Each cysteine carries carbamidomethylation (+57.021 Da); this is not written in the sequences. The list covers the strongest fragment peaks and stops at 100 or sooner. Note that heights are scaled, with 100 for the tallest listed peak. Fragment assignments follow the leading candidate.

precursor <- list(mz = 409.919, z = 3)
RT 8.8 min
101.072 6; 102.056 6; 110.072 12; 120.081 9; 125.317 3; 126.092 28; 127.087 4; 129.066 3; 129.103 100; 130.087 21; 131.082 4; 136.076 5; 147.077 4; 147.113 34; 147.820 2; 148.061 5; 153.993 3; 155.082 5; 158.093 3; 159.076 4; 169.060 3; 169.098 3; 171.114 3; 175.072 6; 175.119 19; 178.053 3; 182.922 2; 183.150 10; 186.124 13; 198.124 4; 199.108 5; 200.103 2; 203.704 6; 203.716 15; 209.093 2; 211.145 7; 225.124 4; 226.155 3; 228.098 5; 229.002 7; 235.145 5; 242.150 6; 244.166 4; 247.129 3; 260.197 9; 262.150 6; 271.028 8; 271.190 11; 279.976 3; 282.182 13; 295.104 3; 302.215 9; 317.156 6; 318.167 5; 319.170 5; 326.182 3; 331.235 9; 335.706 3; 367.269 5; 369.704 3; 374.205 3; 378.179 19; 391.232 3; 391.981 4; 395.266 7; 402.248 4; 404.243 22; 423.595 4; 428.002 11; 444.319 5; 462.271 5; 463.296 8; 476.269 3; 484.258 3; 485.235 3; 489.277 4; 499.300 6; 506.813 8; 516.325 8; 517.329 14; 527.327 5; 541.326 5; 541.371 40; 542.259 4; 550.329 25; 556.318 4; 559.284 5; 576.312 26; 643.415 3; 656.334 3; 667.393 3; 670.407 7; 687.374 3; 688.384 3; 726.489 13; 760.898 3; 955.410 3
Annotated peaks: 101.07 is immonium Q | 129.10 is y1-H2O | 130.09 is y1-NH3 | 147.11 is y1 | 198.12 is b2-H2O | 199.11 is b2-NH3 | 260.20 is y2 | 271.19 is y5++ | 282.18 is int(PLA) | 331.24 is y3 | 374.21 is b4 | 395.27 is int(PLAL) | 404.24 is parent-NH3+++ | 444.32 is y4 | 463.30 is y9++ | 476.27 is b10-NH3++ | 485.24 is b5-NH3 | 506.81 is y10++ | 541.33 is b11++ | 541.37 is y5 | 542.26 is b6-NH3 | 550.33 is y11++ | 559.28 is b6 | 687.37 is b7 | 726.49 is y7
Proposed peptide: KSSAQGKPLALK, 0.99
Mods: none; Chemical formula: C54H98N16O16; Explained intensity: 46%; Source protein: Ran GTPase-activating protein 1 (RANGAP1, P46060); Protein's organism: Homo sapiens; Neutral mass: 1226.735 Da

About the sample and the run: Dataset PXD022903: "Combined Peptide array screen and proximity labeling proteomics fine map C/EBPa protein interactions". The sample was taken from Homo sapiens. Conditions of this sample: strain: NB4; material: cells; genotype: BirA* ligase only (control); extract: neutravidin pulldown of biotinylated proteins; method: BioID, label-free DDA, Q Exactive HF-X. Proteolysis was carried out with trypsin. Fragmentation technique: HCD.